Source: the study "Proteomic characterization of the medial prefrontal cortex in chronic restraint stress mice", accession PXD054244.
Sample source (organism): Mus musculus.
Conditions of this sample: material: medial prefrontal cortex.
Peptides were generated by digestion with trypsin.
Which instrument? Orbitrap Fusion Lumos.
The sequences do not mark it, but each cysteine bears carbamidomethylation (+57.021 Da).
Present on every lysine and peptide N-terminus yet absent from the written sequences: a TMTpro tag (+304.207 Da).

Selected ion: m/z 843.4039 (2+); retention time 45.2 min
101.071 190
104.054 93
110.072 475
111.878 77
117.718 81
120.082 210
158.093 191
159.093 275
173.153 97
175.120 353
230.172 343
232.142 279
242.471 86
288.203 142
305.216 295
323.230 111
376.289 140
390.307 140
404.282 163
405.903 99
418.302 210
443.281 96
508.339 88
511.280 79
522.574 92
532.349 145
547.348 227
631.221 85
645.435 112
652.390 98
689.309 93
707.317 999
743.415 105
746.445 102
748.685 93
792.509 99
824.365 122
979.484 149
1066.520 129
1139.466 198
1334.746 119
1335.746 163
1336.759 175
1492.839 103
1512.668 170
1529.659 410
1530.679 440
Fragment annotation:
  707.317 y6+
  175.120 y1+
  305.216 tag ion
  232.142 y2+
  159.093 immonium W
  547.348 b2+
  418.302 b1+
  1139.466 y9+
  158.093 y1-NH3+
  101.071 immonium Q
  979.484 b5+
  390.307 a1+
  1066.520 b6+
  689.309 y6-H2O+
  104.054 immonium M
Best hit: IEMWDSMQEGR 99%
PTMs: only the fixed ones; Intensity explained: 44%; Protein match: Selenoprotein S (Selenos, Q9BCZ4); Measured neutral mass: 1684.793 Da